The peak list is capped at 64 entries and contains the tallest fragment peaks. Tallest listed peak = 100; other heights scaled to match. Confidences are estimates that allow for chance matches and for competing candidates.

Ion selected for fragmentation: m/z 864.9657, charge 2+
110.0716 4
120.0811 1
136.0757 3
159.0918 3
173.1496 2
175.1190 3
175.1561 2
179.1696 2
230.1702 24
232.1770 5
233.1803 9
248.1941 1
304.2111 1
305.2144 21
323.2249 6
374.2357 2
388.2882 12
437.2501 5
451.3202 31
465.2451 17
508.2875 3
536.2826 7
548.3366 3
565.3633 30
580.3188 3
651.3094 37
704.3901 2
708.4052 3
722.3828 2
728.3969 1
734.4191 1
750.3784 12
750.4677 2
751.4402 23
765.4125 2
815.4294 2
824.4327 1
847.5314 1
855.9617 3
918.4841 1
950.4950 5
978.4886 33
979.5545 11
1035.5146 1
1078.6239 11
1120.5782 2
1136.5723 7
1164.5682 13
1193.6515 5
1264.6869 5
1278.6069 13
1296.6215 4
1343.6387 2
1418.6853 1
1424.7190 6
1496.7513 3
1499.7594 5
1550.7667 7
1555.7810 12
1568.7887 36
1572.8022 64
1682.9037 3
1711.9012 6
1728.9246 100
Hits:
* [+304.2071]-C[+57.0215]ADVDLWNK[+304.2071] - 99%
Backbone bonds with an ion: 7 of 8
Taxon: Python bivittatus
Neutral mass: 1727.917 Da
Order not fixed by the main ion series: D5-L6
Peaks accounted for:
- precursor, 1728.9246
- b3, 651.3094
- b6, 978.4886
- y1, 451.3202
- y2, 565.3633
- y3, 751.4402
- cleaved tag, 305.2144
- b1, 465.2451
- b8, 1278.6069
- b7, 1164.5682
- b4, 750.3784
- y5, 979.5545
- y6, 1078.6239
- a7, 1136.5723
- b2, 536.2826
- y8, 1264.6869
- y7, 1193.6515
- a1, 437.2501
- a6, 950.4950
- immonium W, 159.0918
- a2, 508.2875
- y2-NH3, 548.3366
- precursor-H2O++, 855.9617
- a4, 722.3828
- y3-NH3, 734.4191

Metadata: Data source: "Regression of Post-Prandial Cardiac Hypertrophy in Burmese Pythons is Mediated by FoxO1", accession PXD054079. Organism of origin: Python bivittatus. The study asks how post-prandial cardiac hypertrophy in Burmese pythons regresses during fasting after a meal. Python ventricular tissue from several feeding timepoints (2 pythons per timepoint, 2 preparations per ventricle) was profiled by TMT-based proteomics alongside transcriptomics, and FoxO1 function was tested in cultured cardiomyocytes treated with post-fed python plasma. The peptides result from digestion with trypsin. Which instrument? Q Exactive HF-X. Note that fragments of known charge are reported as if singly charged.